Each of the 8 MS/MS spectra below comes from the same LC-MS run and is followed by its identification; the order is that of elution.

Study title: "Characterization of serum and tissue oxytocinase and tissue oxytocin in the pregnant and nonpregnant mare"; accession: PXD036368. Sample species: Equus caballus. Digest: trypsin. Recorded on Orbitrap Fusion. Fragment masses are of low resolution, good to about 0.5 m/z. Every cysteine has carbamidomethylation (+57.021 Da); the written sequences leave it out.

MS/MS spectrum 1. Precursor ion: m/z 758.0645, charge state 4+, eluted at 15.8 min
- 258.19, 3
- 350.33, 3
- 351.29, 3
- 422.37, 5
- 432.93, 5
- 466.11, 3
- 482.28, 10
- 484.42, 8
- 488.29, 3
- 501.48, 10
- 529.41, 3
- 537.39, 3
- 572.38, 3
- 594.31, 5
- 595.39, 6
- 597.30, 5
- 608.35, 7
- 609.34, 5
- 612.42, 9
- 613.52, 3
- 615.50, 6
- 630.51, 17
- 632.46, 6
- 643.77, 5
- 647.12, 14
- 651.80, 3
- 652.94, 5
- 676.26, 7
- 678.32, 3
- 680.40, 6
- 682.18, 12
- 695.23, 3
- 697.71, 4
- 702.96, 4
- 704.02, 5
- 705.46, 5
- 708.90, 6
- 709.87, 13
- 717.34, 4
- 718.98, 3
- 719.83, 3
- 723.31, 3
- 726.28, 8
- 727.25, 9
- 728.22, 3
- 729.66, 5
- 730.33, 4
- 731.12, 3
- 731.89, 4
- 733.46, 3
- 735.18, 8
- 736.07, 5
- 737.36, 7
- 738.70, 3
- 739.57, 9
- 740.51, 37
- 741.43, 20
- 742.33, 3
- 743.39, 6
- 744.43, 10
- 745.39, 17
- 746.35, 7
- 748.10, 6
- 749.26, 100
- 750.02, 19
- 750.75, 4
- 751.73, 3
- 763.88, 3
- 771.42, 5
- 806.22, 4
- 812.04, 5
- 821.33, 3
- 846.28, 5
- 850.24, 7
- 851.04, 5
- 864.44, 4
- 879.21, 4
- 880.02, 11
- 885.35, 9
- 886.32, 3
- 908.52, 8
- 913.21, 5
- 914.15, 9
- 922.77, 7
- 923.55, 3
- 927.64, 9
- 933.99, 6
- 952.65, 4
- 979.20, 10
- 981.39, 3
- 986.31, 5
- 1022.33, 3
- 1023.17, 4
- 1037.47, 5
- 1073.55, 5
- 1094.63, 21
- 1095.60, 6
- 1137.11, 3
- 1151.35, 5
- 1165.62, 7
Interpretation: RGNSEACSPCHCSPVGSLSTQCDSYGR
Certainty: 98%
Chemical formula: C117H185N41O46S4; From protein: Laminin subunit gamma-1 (LAMC1, F7CV04)
Fragment matches: 482.28 (y4); 682.18 (b19^3); 885.35 (y7); 886.32 (y7 isotope); 979.20 (b18^2); 986.31 (y8)

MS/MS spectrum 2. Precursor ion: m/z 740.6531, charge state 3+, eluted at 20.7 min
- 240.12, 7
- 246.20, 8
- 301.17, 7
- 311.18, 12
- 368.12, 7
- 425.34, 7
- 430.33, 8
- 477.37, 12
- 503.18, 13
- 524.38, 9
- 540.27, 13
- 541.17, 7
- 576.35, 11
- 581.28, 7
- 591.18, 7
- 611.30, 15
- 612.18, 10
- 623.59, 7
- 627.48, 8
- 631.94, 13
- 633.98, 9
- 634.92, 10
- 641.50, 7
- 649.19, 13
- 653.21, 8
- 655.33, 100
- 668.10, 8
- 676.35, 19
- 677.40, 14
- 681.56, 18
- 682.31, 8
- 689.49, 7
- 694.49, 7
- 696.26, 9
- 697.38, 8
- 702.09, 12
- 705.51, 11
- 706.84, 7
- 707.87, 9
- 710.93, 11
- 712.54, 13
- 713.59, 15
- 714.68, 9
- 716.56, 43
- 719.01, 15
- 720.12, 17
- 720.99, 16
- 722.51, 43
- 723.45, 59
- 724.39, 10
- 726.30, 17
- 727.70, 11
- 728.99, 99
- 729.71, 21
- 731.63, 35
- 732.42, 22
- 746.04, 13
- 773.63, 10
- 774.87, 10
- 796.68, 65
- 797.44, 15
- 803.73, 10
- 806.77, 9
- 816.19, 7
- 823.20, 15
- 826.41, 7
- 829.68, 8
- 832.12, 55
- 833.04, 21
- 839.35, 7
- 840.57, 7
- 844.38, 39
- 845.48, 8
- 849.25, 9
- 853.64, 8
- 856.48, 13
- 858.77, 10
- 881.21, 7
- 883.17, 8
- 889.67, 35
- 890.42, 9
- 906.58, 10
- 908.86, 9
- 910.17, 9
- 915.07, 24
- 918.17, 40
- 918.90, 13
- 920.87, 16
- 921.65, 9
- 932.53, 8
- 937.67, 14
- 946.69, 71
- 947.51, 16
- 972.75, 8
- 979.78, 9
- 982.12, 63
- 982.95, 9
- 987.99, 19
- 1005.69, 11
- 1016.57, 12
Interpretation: EQAGGDATENFEDIGHSTDAR
Certainty: 99%
Chemical formula: C89H134N28O39; From protein: Cytochrome b5 (CYB5A, P00170)
Fragment matches: 240.12 (b2-18); 246.20 (y2); 301.17 (a3); 311.18 (b3-18); 368.12 (b4-18); 655.33 (y19^3); 681.56 (y12^2); 746.04 (y13^2); 796.68 (y14^2); 832.12 (y15^2); 839.35 (y8-17); 856.48 (y8); 889.67 (y16^2); 918.17 (y17^2); 946.69 (y18^2); 982.12 (y19^2); 987.99 (b19^2)

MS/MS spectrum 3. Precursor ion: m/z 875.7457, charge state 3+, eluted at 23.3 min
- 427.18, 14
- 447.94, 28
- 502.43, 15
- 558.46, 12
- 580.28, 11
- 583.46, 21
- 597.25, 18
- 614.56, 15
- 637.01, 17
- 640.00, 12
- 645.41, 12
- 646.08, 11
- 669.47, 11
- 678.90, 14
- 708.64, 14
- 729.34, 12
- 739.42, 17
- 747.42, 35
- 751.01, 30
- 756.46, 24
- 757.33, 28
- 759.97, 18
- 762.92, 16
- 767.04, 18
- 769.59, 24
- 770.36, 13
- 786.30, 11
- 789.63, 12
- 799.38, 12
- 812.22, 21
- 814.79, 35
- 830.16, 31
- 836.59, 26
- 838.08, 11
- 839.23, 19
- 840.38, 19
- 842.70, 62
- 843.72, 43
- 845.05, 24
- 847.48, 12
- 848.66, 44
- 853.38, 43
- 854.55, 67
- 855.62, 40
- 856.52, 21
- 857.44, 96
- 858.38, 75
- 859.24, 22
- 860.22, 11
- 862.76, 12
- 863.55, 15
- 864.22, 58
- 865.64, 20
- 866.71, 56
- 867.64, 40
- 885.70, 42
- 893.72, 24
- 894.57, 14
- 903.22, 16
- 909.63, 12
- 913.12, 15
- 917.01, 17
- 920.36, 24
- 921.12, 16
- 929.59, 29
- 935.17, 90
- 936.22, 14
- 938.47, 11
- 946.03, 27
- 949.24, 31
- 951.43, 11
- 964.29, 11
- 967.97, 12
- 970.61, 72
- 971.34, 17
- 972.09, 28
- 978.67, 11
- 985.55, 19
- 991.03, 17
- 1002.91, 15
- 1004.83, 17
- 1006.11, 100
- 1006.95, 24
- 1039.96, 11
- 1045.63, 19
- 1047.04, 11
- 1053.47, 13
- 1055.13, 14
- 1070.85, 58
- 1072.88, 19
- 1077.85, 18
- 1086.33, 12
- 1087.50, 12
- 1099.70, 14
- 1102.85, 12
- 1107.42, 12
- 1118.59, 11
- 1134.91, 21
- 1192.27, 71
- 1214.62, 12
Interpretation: EIDQEAAVEM[Oxidation]SQLRDPQHDLER
Certainty: 99%
Chemical formula: C107H173N33O42S
Fragment matches: 597.25 (b5-18); 669.47 (y5); 747.42 (y12^2); 757.33 (b7); 866.71 (b15^2); 885.70 (y14^2); 935.17 (y15^2); 970.61 (y16^2); 985.55 (b9); 1006.11 (y17^2); 1070.85 (y18^2); 1192.27 (y20^2)

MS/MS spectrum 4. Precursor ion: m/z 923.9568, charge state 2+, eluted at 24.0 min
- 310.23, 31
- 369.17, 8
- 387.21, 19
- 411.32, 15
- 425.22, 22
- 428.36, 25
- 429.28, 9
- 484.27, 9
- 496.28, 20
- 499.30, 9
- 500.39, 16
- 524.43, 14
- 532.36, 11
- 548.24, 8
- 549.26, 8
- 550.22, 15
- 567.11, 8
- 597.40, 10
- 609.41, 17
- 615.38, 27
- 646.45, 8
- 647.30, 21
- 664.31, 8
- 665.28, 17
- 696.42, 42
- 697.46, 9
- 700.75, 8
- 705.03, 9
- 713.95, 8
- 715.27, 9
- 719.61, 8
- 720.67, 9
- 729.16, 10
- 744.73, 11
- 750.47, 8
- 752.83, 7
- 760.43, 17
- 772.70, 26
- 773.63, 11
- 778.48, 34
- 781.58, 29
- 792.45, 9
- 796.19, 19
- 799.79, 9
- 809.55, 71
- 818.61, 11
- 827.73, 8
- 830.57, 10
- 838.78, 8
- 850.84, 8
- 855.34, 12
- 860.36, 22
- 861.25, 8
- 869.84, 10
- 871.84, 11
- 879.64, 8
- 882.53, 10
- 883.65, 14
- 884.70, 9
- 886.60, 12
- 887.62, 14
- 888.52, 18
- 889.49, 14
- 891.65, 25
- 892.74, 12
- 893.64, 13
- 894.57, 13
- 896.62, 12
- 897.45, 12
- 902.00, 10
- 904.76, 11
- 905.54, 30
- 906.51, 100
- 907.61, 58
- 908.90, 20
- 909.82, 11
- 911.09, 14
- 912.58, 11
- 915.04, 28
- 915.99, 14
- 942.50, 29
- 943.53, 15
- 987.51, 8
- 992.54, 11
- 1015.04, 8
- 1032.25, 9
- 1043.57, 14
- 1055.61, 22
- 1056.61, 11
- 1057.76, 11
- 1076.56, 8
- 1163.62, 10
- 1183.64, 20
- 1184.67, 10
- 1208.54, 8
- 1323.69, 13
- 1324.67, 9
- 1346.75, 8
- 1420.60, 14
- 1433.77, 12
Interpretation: LGDQSYKLSSEDYTLK
Certainty: 99%
Chemical formula: C81H127N19O30; From protein: Cathepsin D (CTSD, A0A9L0TJA6)
Fragment matches: 484.27 (b5-17); 524.43 (y4); 646.45 (b6-18); 647.30 (b6-17); 664.31 (b6); 750.47 (y6-18); 781.58 (y13^2); 792.45 (b7); 855.34 (y7); 888.52 (b8-17); 905.54 (b8); 915.04 (precursor-18^2); 942.50 (y8); 943.53 (y8 isotope); 992.54 (b9); 1055.61 (y9); 1056.61 (y9 isotope); 1183.64 (y10); 1184.67 (y10 isotope); 1208.54 (b11); 1323.69 (b12); 1324.67 (b12 isotope); 1346.75 (y11); 1433.77 (y12)

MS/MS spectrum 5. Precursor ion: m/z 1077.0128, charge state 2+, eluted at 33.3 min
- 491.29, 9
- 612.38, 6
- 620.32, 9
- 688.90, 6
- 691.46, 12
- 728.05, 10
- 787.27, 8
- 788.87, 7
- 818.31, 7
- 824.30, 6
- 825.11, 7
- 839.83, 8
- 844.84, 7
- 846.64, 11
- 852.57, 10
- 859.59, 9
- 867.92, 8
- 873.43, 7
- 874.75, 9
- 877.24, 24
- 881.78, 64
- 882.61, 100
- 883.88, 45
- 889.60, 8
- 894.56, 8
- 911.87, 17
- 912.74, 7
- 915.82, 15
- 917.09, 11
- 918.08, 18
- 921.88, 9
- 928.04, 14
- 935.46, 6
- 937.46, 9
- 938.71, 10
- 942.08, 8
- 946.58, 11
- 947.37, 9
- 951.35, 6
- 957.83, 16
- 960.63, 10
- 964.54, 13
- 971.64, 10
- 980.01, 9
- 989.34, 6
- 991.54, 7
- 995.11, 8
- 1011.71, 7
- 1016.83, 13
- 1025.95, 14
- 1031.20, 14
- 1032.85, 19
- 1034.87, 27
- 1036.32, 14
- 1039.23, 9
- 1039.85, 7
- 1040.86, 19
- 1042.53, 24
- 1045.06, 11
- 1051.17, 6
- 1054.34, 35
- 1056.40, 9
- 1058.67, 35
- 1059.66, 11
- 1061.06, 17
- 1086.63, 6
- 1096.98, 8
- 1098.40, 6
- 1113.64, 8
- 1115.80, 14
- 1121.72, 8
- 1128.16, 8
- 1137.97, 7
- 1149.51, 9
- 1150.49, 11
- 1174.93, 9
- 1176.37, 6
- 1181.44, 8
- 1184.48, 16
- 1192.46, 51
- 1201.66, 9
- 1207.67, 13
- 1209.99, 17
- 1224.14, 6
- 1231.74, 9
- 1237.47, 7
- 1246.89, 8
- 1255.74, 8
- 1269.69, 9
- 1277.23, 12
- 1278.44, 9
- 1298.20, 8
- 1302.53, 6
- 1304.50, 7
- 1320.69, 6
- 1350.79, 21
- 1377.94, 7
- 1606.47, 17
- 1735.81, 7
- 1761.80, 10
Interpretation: GNFVAQDTLECQVAEVGSTK
Certainty: 90%
Chemical formula: C90H145N25O34S; From protein: exo-alpha-sialidase (NEU2, A0A3Q2HWQ9)
Fragment matches: 491.29 (y5); 620.32 (y6); 691.46 (y7); 918.08 (y17^2); 946.58 (b9); 991.54 (y18^2); 1207.67 (y11); 1302.53 (y12-18); 1320.69 (y12); 1735.81 (y16); 1761.80 (b16)

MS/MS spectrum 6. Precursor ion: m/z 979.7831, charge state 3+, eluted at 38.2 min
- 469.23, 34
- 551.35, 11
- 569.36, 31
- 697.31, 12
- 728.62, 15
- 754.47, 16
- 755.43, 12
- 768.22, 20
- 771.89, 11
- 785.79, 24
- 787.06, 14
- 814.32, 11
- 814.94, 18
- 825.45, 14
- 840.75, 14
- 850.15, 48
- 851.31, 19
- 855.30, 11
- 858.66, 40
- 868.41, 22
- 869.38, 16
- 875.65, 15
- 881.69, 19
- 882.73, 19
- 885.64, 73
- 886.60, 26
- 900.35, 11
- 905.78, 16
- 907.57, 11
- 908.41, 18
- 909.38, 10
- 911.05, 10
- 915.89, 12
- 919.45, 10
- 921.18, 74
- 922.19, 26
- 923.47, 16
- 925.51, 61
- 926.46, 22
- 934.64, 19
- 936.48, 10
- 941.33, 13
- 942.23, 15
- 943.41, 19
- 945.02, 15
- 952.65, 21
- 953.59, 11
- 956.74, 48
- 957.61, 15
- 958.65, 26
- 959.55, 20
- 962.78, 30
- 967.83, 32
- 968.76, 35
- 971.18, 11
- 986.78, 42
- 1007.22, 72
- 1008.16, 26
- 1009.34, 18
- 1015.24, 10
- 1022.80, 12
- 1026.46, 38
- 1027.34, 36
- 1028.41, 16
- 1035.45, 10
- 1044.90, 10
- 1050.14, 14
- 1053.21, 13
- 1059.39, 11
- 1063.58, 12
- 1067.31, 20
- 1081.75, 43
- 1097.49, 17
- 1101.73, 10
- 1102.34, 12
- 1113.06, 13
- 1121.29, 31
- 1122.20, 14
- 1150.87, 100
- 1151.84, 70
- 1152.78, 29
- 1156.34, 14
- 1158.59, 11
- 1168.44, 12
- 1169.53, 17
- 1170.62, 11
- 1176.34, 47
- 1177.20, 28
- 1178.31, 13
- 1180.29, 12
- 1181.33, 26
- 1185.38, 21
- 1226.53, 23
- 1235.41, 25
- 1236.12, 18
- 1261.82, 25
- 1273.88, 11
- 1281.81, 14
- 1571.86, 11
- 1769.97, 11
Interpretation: VGDSPIPGAGAYAEDAVGAAAATGNGDIM[Oxidation]M[Oxidation]R
Certainty: 90%
Chemical formula: C121H193N35O46S2; From protein: N(4)-(Beta-N-acetylglucosaminyl)-L-asparaginase (AGA, A0A5F5PLI4)
Fragment matches: 469.23 (y3); 551.35 (b6-18); 569.36 (b6); 697.31 (y5); 754.47 (y6); 814.32 (b18^2); 850.15 (b19^2); 868.41 (y7); 885.64 (b20^2); 908.41 (y8-17); 909.38 (y8-17 isotope); 921.18 (b21^2); 925.51 (y8); 926.46 (y8 isotope); 956.74 (b22^2); 1007.22 (b23^2); 1026.46 (y9); 1097.49 (y10); 1121.29 (b26^2); 1168.44 (y11); 1169.53 (b27-18^2); 1185.38 (y25^2); 1235.41 (b28^2)

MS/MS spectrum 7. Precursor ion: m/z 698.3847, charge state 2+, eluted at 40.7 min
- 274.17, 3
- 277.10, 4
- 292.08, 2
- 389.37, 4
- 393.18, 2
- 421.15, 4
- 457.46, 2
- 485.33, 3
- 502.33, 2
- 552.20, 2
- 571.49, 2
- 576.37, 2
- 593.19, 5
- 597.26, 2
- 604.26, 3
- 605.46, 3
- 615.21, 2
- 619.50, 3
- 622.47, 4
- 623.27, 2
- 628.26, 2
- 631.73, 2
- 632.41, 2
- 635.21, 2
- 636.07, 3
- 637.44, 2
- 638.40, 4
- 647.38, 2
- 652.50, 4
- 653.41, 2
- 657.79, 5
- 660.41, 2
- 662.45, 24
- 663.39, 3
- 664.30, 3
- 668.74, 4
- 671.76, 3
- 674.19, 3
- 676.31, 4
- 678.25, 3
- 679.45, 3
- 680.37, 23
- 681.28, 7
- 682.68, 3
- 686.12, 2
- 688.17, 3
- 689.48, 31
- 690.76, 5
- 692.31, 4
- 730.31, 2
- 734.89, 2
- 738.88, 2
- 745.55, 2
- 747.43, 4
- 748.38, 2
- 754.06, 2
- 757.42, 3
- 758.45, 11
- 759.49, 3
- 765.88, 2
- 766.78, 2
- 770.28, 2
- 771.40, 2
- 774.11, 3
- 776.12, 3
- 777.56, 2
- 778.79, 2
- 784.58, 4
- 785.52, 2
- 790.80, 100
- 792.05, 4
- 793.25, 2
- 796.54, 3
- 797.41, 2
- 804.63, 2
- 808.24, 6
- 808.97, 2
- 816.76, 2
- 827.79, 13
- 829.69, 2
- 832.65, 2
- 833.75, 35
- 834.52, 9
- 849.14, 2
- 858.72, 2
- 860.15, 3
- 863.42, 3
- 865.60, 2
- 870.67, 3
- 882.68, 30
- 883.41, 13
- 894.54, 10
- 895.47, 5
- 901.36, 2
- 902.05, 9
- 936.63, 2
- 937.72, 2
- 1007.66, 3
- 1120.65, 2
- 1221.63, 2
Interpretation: QFLIFSSEVAVR
Certainty: 90%
Chemical formula: C65H102N16O18; From protein: Low-density lipoprotein receptor-related protein 2 (LRP2, F6ZGI6)
Fragment matches: 274.17 (y2); 485.33 (b4-17); 502.33 (b4); 689.48 (precursor-18^2); 747.43 (y7); 748.38 (y7 isotope); 894.54 (y8); 895.47 (y8 isotope); 1007.66 (y9); 1120.65 (y10)

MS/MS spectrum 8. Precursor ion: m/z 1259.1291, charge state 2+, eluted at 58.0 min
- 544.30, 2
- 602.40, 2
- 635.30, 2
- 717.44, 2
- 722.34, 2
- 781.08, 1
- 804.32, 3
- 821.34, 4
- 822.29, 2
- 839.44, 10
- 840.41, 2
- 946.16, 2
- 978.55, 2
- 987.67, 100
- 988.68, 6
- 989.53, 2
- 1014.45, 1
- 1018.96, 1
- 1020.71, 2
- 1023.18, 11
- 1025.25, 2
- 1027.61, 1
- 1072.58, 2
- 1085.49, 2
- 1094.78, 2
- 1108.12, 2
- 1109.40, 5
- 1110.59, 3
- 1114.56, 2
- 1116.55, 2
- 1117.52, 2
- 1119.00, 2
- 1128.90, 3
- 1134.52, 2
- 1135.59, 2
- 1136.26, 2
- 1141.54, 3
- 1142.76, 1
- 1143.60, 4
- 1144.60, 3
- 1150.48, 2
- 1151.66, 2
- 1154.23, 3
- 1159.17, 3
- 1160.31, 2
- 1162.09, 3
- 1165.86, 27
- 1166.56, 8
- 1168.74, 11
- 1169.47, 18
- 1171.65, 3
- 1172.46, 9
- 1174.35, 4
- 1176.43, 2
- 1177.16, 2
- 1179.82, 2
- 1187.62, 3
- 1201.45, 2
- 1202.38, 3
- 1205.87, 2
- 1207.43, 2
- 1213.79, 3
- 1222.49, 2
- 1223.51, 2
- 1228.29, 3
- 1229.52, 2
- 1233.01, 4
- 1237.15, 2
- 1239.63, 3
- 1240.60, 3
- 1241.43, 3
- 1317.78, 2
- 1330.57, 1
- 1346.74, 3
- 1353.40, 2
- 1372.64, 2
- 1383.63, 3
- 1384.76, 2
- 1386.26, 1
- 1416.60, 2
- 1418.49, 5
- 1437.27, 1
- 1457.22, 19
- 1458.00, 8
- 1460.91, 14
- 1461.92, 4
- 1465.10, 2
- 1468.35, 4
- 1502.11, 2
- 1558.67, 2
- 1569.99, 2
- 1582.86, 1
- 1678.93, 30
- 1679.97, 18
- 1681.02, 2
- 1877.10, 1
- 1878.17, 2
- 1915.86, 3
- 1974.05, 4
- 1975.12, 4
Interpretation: DGQGDAPPTPPTPVDLELDWVLGK
Certainty: 99%
Chemical formula: C113H173N27O38; From protein: Phosphoribosylformylglycinamidine synthase (PFAS, F7DW21)
Fragment matches: 821.34 (b9-18); 839.44 (b9); 840.41 (b9 isotope); 987.67 (y18^2); 1023.18 (y19^2); 1072.58 (y9); 1169.47 (y10-18); 1187.62 (y10); 1383.63 (y12); 1384.76 (y12 isotope); 1678.93 (y15); 1679.97 (y15 isotope); 1915.86 (b19); 1974.05 (y18); 1975.12 (y18 isotope)